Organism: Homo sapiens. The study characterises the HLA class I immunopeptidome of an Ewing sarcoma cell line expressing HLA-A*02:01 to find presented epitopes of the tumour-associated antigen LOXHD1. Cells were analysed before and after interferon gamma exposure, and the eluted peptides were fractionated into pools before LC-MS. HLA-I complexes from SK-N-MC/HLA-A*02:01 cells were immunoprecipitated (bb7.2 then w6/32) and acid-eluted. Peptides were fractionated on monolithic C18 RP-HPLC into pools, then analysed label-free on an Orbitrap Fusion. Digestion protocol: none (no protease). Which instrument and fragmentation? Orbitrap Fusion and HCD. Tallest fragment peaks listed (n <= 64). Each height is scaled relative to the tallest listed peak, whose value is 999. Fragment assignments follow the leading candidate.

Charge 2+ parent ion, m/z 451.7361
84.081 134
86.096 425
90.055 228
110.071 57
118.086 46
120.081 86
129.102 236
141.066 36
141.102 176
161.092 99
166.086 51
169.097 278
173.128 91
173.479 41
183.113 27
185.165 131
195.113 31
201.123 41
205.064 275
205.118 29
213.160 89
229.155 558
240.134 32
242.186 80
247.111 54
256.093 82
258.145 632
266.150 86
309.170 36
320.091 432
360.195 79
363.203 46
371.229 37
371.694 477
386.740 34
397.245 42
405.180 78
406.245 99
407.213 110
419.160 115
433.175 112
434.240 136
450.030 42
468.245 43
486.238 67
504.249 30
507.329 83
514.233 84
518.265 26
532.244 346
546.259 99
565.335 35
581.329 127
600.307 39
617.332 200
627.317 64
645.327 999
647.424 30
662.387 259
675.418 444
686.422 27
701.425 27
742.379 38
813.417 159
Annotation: imm. L/I at 86.096; y1 at 90.055; y2 at 161.092; a2 at 185.165; b2 at 213.160; y3-H2O at 240.134; y3 at 258.145; int M(ox)GD at 320.091; b3 at 360.195; y4 at 371.229; int VM(ox)GD at 419.160; int M(ox)GDI at 433.175; y5-H2O at 468.245; a5 at 504.249; b5-H2O at 514.233; b5 at 532.244; b6-CH4SO at 581.329; a6 at 617.332; b6-H2O at 627.317; b6 at 645.327; b7 at 742.379; b8 at 813.417
First choice: LVM(ox)GDIPAA
ID confidence: 98%
Modified residues: oxidation on M3
Calculated monoisotopic mass: 901.4579 Da
Mass error: -0.3 ppm
Intensity explained: 49%
Bonds covered: 6 of 8
Protein match: Nuclear autoantigenic sperm protein (NASP, P49321)
Location: 54-62
Stretches of unproven order: L1-V2, G4-D5
Probable co-eluting peptide: KLPPAPAPL/2 at m/z 452.29, with y2 at 229.155; b2 at 242.186; y4 at 397.245; b5 at 507.329; y6 at 565.335; y7 at 662.387; b7 at 675.418